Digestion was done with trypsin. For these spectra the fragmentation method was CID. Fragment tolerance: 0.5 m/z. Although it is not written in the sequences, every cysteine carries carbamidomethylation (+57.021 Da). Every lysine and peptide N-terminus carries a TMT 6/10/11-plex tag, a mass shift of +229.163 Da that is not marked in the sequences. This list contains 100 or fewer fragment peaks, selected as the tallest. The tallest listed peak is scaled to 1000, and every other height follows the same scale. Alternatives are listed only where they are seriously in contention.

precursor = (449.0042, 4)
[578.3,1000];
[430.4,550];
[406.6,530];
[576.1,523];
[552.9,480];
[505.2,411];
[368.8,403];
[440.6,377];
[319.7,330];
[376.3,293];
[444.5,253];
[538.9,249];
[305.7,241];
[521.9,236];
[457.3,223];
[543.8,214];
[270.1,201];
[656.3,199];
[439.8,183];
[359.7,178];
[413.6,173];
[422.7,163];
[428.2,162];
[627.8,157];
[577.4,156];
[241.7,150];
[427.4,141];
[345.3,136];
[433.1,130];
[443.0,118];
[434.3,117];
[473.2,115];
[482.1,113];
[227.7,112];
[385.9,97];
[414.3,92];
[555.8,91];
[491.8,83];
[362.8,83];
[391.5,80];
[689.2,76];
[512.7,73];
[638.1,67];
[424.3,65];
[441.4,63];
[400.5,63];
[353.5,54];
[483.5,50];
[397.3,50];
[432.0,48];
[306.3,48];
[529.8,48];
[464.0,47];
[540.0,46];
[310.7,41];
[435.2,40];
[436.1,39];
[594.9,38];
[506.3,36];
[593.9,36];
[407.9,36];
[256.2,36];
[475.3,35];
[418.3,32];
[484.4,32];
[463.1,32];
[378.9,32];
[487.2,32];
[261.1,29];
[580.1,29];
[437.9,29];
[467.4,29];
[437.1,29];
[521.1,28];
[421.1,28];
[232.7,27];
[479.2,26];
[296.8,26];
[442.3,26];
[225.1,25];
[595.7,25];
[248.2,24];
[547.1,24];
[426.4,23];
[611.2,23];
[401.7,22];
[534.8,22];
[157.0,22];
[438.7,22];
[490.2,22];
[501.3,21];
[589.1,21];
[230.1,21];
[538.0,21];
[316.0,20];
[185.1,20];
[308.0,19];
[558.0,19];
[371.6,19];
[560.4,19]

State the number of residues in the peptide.
Residues: 12.

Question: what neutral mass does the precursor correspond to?
1791.988 Da, the result of (m/z minus 1.00728) times 4.

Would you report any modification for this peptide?
The answer is no.

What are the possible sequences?
DHGVLESHLAEK
Conf.: 99%

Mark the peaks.
505.2 is y2 | 576.1 is y3 | 457.3 is y6++ | 521.9 is y7++ | 578.3 is y8++ | 385.9 is y8+++ | 627.8 is y9++ | 656.3 is y10++ | 482.1 is b2 | 241.7 is b2++ | 270.1 is b3++ | 319.7 is b4++ | 440.6 is b6++ | 552.9 is b8++ | 368.8 is b8+++ | 406.6 is b9+++ | 430.4 is b10+++ | 543.8 is b8-H2O++ | 345.3 is y4++ or b1 | 376.3 is y1 or b5++ | 444.5 is precursor-H2O++++ | 506.3 is y2 M+1

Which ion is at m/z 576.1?
Peak at m/z 576.1, assigned y3: the last 3 residues (AEK), charge 1+.